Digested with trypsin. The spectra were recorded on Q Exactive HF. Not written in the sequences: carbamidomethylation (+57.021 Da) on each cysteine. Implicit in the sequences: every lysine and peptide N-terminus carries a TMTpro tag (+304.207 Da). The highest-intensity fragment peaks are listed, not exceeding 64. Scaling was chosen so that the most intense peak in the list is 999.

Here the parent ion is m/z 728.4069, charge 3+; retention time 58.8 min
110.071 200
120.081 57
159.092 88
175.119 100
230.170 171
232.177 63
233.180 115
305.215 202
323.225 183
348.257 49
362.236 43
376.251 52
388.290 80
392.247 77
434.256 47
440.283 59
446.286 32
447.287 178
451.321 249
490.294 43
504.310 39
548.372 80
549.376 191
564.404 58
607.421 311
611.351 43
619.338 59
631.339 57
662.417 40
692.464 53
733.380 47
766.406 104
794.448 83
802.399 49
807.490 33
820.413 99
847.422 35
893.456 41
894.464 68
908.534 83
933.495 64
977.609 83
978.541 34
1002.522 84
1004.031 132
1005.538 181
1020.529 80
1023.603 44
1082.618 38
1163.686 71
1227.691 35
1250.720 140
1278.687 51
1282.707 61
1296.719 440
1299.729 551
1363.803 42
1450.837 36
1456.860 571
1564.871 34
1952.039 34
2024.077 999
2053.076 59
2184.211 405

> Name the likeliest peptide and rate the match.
{"GQENSLSWAALDKR": "99%"}

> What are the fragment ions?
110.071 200 none
120.081 57 none
159.092 88 imm. W
175.119 100 y1
230.170 171 none
232.177 63 none
233.180 115 none
305.215 202 intact tag
323.225 183 none
348.257 49 none
362.236 43 b1
376.251 52 none
388.290 80 none
392.247 77 none
434.256 47 none
440.283 59 none
446.286 32 none
447.287 178 none
451.321 249 none
490.294 43 b2
504.310 39 none
548.372 80 none
549.376 191 none
564.404 58 none
607.421 311 y2
611.351 43 none
619.338 59 b3
631.339 57 none
662.417 40 none
692.464 53 none
733.380 47 b4
766.406 104 none
794.448 83 none
802.399 49 b5-H2O
807.490 33 none
820.413 99 b5
847.422 35 none
893.456 41 none
894.464 68 none
908.534 83 none
933.495 64 b6
977.609 83 y6
978.541 34 none
1002.522 84 b7-H2O
1004.031 132 none
1005.538 181 none
1020.529 80 b7
1023.603 44 none
1082.618 38 none
1163.686 71 y7
1227.691 35 none
1250.720 140 y8
1278.687 51 none
1282.707 61 none
1296.719 440 none
1299.729 551 none
1363.803 42 y9
1450.837 36 y10
1456.860 571 none
1564.871 34 y11
1952.039 34 none
2024.077 999 none
2053.076 59 none
2184.211 405 none